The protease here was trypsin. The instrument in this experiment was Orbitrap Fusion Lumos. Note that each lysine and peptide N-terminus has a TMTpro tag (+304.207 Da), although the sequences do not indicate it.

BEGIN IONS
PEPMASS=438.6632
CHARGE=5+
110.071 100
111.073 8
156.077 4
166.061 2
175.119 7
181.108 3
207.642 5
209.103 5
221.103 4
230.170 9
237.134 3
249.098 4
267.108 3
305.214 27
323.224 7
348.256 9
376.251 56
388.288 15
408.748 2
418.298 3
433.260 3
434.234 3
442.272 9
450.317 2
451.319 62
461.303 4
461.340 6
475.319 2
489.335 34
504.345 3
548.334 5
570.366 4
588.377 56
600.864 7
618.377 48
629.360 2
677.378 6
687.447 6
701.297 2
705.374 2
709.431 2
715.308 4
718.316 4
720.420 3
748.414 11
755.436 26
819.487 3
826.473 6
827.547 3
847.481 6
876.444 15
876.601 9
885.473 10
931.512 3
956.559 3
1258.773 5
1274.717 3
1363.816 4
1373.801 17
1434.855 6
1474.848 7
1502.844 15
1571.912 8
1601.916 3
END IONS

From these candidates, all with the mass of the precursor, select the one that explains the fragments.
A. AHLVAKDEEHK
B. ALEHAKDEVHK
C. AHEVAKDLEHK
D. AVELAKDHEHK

(B)

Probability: 99%
Peaks accounted for: 110.071 -> immonium H, 451.319 -> y(1), 376.251 -> b(1), 588.377 -> y(2), 618.377 -> b(3), 489.335 -> b(2), 305.214 -> whole tag, 755.436 -> b(4), 1373.801 -> b(7), 1502.844 -> b(8), 748.414 -> int. AKDE, 348.256 -> a(1), 1571.912 -> y(8), 111.073 -> immonium H iso1, 1474.848 -> a(8), 677.378 -> int. KDE, 1434.855 -> y(7), 687.447 -> y(3), 461.340 -> a(2), 826.473 -> b(5), 548.334 -> int. KD, 209.103 -> int. HA, 1258.773 -> b(6), 570.366 -> y(2)-H2O, 249.098 -> int. EH-H2O, 1363.816 -> y(6), 181.108 -> int. HA-CO, 267.108 -> int. EH, 1601.916 -> b(9), 237.134 -> int. VH, 504.345 -> int. AK, 931.512 -> y(5), 408.748 -> y(4)^2